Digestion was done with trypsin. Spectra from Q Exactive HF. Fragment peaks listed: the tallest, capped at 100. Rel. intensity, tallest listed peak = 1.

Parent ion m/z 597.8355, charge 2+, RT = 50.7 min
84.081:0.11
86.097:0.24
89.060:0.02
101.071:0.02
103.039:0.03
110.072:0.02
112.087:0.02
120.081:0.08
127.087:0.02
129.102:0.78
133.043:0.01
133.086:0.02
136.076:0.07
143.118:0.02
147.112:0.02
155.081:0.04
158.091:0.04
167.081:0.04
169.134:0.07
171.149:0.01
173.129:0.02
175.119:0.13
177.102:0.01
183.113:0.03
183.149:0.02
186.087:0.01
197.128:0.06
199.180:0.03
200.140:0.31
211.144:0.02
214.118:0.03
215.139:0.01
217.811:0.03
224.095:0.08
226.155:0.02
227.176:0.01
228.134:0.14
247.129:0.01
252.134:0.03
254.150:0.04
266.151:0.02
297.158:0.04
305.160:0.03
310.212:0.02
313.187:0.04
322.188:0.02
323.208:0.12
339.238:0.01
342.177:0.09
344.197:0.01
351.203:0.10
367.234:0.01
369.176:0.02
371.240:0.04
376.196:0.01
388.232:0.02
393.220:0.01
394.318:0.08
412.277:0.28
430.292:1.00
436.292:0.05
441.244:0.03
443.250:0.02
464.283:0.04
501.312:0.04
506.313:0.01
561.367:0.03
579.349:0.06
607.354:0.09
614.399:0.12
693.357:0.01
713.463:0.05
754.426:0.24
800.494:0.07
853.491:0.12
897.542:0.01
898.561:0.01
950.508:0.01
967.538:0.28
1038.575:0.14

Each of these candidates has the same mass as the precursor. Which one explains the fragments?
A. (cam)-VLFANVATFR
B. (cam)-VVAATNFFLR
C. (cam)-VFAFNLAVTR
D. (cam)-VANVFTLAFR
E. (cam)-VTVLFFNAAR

Option D.

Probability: 85%
Assignments: 129.102 -> a1 | 200.140 -> a2 | 967.538 -> y8 | 754.426 -> y6 | 86.097 -> L/I immonium | 228.134 -> b2 | 1038.575 -> y9 | 175.119 -> y1 | 853.491 -> y7 | 342.177 -> b3 | 607.354 -> y5 | 120.081 -> F immonium | 197.128 -> int TL-H2O | 158.091 -> y1-NH3 | 441.244 -> b4 | 305.160 -> y2-NH3 | 214.118 -> int NV | 322.188 -> y2 | 112.087 -> R-NH3 immonium | 506.313 -> y4 | 950.508 -> y8-NH3 | 393.220 -> y3 | 376.196 -> y3-NH3 | 215.139 -> int TL | 186.087 -> int AN